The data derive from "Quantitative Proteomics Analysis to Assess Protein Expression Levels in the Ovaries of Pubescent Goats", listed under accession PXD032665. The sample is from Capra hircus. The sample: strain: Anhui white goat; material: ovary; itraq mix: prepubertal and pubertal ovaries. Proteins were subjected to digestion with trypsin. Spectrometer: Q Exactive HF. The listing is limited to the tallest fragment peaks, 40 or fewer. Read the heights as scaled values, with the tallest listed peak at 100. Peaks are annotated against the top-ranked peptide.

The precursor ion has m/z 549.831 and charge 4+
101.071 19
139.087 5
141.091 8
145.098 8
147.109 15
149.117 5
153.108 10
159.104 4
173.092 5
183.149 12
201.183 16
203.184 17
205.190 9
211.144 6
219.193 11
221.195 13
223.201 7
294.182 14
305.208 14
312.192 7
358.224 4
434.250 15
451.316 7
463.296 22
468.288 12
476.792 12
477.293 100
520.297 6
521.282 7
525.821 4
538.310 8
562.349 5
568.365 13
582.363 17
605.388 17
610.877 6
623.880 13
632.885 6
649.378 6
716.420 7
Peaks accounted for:
101.07 → imm. Q
173.09 → internal-TA
183.15 → internal-PL-CO
211.14 → internal-PL
294.18 → internal-PLT-H2O
305.21 → tag ion
312.19 → internal-PLT
358.22 → y4-H2O++
434.25 → b1
451.32 → y1
468.29 → b3-H2O++
477.29 → b3++
521.28 → b2
525.82 → b4++
582.36 → b5++
605.39 → y3
623.88 → b6-H2O++
632.89 → b6++
716.42 → y4-NH3
Match: (+304.21)-ESK(+304.21)PLTAQQAT(-18.01)K(+304.21) (0.85)
PTMs: an iTRAQ 8-plex tag on the N-terminus, an iTRAQ 8-plex tag on K3, dehydration on T11 and an iTRAQ 8-plex tag on K12
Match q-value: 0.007
Protein: Fibronectin (FN1, A0A8C2PDG4)
Species: Capra hircus
Order not fixed by the main ion series: A7-Q9, A10-T11